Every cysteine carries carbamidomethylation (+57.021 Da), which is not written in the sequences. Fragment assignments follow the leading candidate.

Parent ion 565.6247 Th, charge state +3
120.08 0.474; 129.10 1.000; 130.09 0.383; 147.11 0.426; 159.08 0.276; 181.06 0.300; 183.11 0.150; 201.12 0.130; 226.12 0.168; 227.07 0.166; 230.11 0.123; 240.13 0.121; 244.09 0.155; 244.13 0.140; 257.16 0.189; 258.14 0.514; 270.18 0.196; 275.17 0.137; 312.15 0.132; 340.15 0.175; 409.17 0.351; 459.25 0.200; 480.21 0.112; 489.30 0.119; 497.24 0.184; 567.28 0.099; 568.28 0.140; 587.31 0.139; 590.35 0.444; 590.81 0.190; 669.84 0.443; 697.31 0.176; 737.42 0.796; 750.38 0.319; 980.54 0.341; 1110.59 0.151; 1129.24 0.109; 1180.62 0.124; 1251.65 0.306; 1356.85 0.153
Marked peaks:
  147.11 y(1) +K
  275.17 y(2) +Q
  489.30 y(4) +TL
  590.35 y(5) +T
  737.42 y(6) +F
  980.54 y(8) +DK
  1180.62 y(10) +AE
  590.81 y(10)++
  1251.65 y(11) +A
  669.84 y(12)++ +S
  244.09 b(2) +QD
  129.10 y(1)-H2O
  130.09 y(1)-NH3
  257.16 y(2)-H2O
  258.14 y(2)-NH3
  227.07 b(2)-NH3
  340.15 b(3)-NH3
  497.24 b(5)-H2O
  568.28 b(6)-H2O
  697.31 b(7)-H2O
  159.08 internal SA
  183.11 internal LS-H2O
  201.12 internal LS
  230.11 internal SAA
  244.13 internal DK
  120.08 Imm-F
Proposed sequence: QDLSAAEDKFTTLQK
Conf.: 0.99
Could also be: none
Error: -0.0 ppm; Explained intensity: 75%; Bond coverage: 10 of 14; Measured neutral mass: 1693.852 Da; Stretches of unproven order: Q1-D2, A6-E7, D8-K9, T12-L13

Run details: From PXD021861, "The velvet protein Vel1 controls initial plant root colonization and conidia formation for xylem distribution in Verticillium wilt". In terms of species, the sample is from Verticillium dahliae JR2. Sample details: strain: JR2; material: mycelium; medium: potato dextrose medium; time: 72 h growth; extract: GFP-Trap affinity pull-down. Digestion enzyme: trypsin. Instrument | Q Exactive HF. Fragment peaks have been charge-reduced to 1+ wherever their charge could be determined.